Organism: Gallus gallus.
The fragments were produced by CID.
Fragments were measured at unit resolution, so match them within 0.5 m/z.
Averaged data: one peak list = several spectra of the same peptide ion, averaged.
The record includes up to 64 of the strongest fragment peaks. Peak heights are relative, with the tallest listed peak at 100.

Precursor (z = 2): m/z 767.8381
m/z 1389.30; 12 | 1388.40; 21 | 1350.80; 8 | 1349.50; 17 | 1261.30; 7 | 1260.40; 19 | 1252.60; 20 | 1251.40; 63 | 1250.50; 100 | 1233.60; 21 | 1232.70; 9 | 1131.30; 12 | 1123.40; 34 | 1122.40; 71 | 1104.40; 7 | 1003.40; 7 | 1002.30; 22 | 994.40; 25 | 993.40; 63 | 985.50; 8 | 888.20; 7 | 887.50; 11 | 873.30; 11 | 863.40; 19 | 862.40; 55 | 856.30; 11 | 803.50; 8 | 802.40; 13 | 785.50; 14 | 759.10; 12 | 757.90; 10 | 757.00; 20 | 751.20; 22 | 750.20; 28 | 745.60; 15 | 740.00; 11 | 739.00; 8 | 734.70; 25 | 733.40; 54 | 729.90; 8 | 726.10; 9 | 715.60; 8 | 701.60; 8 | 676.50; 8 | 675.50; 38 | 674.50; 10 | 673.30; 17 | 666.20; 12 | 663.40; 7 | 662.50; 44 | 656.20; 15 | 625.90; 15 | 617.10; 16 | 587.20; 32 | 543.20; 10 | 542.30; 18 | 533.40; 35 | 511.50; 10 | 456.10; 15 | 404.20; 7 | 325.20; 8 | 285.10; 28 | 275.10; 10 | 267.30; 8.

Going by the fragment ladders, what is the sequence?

In neutral form, the 2+ precursor at m/z 767.8381 has a mass of 1533.662 Da.

y series, C-terminal residue first, counted from water plus a proton (19.018):
y(n) 275.10: +256.08 = a mass that would fit K/Q + K/Q
y(n) 404.20: +129.10 = E
y(n) 533.40: +129.20 = E
y(n) 662.50: +129.10 = E
y(n) 733.40: +70.90 = A
y(n) 862.40: +129.00 = E
y(n) 993.40: +131.00 = M
y(n) 1122.40: +129.00 = E
y(n) 1250.50: +128.10 = K/Q
y(n) 1349.50: +99.00 = V
MH+ minus the last y ion: 185.17 = possibly A + N, or G + K/Q

The b series is read from the N-terminus and starts from a proton (1.007):
b(n) 285.10: +284.09 = possibly F + H, or H + M(+15.99), or K/Q + R
b(n) 542.30: +257.20 = possibly A + W, or E + K/Q, or R + T
b(n) 673.30: +131.00 = M
b(n) 802.40: +129.10 = E
b(n) 873.30: +70.90 = A
b(n) 1002.30: +129.00 = E
b(n) 1131.30: +129.00 = E
b(n) 1260.40: +129.10 = E
b(n) 1388.40: +128.00 = possibly K/Q, or A + G
From the last b ion to the whole peptide (MH+, less water): 128.26 = K/Q

That gives [gap 185.17]V(K/Q)EMEAEEE[gap 128.00](K/Q); these steps do not settle the rest.

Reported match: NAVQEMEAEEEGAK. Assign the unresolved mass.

Gap 185.17 -> NA (185.080)
Gap 128.00 -> GA (128.059)
Calculated mass 1533.662 Da; observed 1533.662 Da.

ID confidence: almost certain
Annotated peaks:
267.30 b3-18
275.10 y3
285.10 b3
404.20 y4
533.40 y5
542.30 b5
625.90 y11^2
656.20 b6-17
662.50 y6
663.40 y6 iso1
673.30 b6
675.50 y12^2
733.40 y7
759.10 p-18^2
802.40 b7
803.50 b7 iso1
856.30 b8-17
862.40 y8
863.40 y8 iso1
873.30 b8
985.50 b9-17
993.40 y9
994.40 y9 iso1
1002.30 b9
1003.40 b9 iso1
1104.40 y10-18
1122.40 y10
1123.40 y10 iso1
1131.30 b10
1250.50 y11
1251.40 y11 iso1
1260.40 b11
1261.30 b11 iso1
1349.50 y12
1388.40 b13
1389.30 b13 iso1